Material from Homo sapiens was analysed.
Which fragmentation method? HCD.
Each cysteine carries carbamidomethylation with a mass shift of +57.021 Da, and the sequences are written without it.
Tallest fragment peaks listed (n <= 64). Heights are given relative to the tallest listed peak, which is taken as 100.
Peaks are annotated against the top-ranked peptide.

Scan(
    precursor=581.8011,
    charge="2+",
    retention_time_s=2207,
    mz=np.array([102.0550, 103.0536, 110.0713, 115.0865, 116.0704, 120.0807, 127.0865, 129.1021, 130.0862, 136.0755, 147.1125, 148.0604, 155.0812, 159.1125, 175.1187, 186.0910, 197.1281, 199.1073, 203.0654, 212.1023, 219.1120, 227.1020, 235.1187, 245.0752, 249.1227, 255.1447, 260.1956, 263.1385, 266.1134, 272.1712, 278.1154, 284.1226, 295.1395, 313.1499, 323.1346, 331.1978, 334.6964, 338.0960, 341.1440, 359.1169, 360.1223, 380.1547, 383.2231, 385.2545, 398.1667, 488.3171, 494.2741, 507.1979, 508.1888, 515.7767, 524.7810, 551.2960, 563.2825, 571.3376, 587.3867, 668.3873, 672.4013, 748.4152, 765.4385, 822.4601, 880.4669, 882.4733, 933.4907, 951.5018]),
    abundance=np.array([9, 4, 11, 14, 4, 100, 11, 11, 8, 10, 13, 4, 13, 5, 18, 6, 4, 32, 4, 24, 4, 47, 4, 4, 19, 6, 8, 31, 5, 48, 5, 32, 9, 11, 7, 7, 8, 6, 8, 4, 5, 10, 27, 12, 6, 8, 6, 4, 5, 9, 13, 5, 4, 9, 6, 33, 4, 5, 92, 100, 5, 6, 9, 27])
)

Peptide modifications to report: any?
Negative.

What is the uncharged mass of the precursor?
1161.588 Da, found by subtracting 1.00728 from the m/z and multiplying the difference by 2.

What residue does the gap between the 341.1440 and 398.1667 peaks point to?
The step is 57.0227; glycine (G) has residue mass 57.0215 and matches it.

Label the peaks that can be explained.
[(102.0550, "E immonium"), (127.0865, "int(GP-CO)"), (155.0812, "int(GP)"), (175.1187, "y1"), (199.1073, "int(PE-CO)"), (212.1023, "b3"), (227.1020, "int(PE)"), (255.1447, "y2-NH3"), (266.1134, "int(GPE-H2O)"), (272.1712, "y2"), (284.1226, "int(GPE)"), (313.1499, "a4"), (323.1346, "b4-H2O"), (334.6964, "y5++"), (341.1440, "b4"), (380.1547, "b5-H2O"), (383.2231, "y6++"), (385.2545, "y3"), (398.1667, "b5"), (494.2741, "int(PPWL)"), (515.7767, "y9-H2O++"), (524.7810, "y9++"), (571.3376, "y4"), (668.3873, "y5"), (748.4152, "y6-NH3"), (765.4385, "y6"), (822.4601, "y7"), (933.4907, "y8-H2O"), (951.5018, "y8")]

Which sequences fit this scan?
GGPEGPPWLPR (99%)

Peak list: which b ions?
b3, b4 and b5.